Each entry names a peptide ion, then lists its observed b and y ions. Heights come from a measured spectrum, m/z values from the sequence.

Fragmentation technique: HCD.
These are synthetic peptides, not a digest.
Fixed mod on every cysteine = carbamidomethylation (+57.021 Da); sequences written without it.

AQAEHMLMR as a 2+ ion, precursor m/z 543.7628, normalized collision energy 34
  887.423 ... 100 y7
  687.343 ... 56 y5
  200.103 ... 47 b2
  550.284 ... 37 y4
  175.119 ... 34 y1
  816.385 ... 34 y6
  344.175 ... 25 y5^2
  419.243 ... 16 y3
  444.215 ... 15 y7^2
  271.140 ... 15 b3
  306.159 ... 9 y2
  668.282 ... 4 b6
  537.242 ... 4 b5
  781.366 ... 4 b7
  408.696 ... 3 y6^2
  508.244 ... 3 y8^2
  400.183 ... 3 b4
  1015.481 ... 2 y8
  269.124 ... 1 b5^2

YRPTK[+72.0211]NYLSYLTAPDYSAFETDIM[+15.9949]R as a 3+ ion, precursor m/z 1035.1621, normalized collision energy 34
  1460.636 ... 100 y12
  1195.611 ... 74 b9
  1643.843 ... 72 b13
  1358.674 ... 54 b10
  1108.579 ... 48 b8
  175.119 ... 41 y1
  995.495 ... 40 b7
  498.251 ... 37 b7^2
  927.424 ... 33 y7
  598.309 ... 32 b9^2
  832.431 ... 31 b6
  780.356 ... 31 y6
  320.172 ... 31 b2
  998.454 ... 30 y17^2
  998.461 ... 30 y8
  730.822 ... 29 y12^2
  1471.758 ... 29 b11
  1085.493 ... 28 y9
  435.238 ... 27 y3
  679.841 ... 25 b10^2
  1248.557 ... 21 y10

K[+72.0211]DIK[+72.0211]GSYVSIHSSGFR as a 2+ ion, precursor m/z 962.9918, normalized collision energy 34
  1296.633 ... 100 y12
  316.150 ... 70 b2
  429.234 ... 54 b3
  890.448 ... 49 y8
  690.332 ... 39 y6
  1496.749 ... 35 y13
  989.516 ... 26 y9
  553.273 ... 23 y5
  1239.612 ... 22 y11
  1152.580 ... 20 y10
  803.416 ... 12 y7
  466.241 ... 11 y4
  175.119 ... 9 y1
  629.350 ... 8 b4
  1609.833 ... 7 y14
  379.209 ... 6 y3
  1724.860 ... 5 y15
  748.878 ... 4 y13^2
  936.467 ... 3 b7
  773.404 ... 2 b6
  686.372 ... 2 b5
  805.420 ... 2 y14^2
  322.187 ... 2 y2
  648.820 ... 2 y12^2
  1372.711 ... 1 b11
  862.934 ... 1 y15^2

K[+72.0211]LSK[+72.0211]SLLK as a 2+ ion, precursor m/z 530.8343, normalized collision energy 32
  660.429 ... 100 y5
  147.113 ... 80 y1
  401.239 ... 53 b3
  860.545 ... 43 y7
  601.356 ... 36 b4
  460.313 ... 29 y4
  260.197 ... 21 y2
  801.472 ... 20 b6
  914.556 ... 8 b7
  314.207 ... 6 b2
  374.234 ... 2 y6^2
  430.776 ... 1 y7^2
  457.781 ... 1 b7^2
  230.660 ... 1 y4^2

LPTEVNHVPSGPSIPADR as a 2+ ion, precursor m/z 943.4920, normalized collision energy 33
  996.511 ... 100 y10
  890.473 ... 21 b8
  791.405 ... 16 b7
  1095.579 ... 15 y11
  175.119 ... 14 y1
  458.236 ... 12 y4
  1346.681 ... 11 y13
  1232.638 ... 10 y12
  763.404 ... 9 b15^2
  441.234 ... 5 b4
  654.346 ... 4 b6
  886.950 ... 4 y17^2
  540.303 ... 4 b5
  899.458 ... 4 y9
  755.405 ... 2 y7
  812.426 ... 2 y8
  1445.750 ... 2 y14
  1675.840 ... 2 y16
  571.320 ... 2 y5

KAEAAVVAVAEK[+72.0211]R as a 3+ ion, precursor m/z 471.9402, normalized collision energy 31
  575.315 ... 100 y4
  570.325 ... 80 b6
  471.256 ... 79 b5
  674.383 ... 51 y5
  745.420 ... 47 y6
  669.393 ... 41 b7
  175.119 ... 38 y1
  504.278 ... 37 y3
  740.430 ... 34 b8
  200.139 ... 31 b2
  375.235 ... 27 y2
  288.161 ... 12 y4^2
  335.200 ... 9 b7^2
  643.359 ... 8 y12^2
  337.695 ... 7 y5^2
  370.719 ... 7 b8^2
  844.489 ... 6 y7
  543.319 ... 4 y10^2
  329.182 ... 4 b3
  400.219 ... 3 b4
  422.748 ... 2 y7^2
  839.499 ... 1 b9
  373.214 ... 1 y6^2
  236.132 ... 1 b5^2
  188.121 ... 1 y2^2
  285.666 ... 1 b6^2
  420.253 ... 1 b9^2

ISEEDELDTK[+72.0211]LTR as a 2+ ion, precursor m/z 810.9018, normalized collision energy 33
  175.119 ... 100 y1
  805.441 ... 66 y6
  276.167 ... 49 y2
  201.123 ... 48 b2
  918.525 ... 44 y7
  690.414 ... 43 y5
  589.367 ... 32 y4
  1162.595 ... 27 y9
  389.251 ... 26 y3
  1047.568 ... 20 y8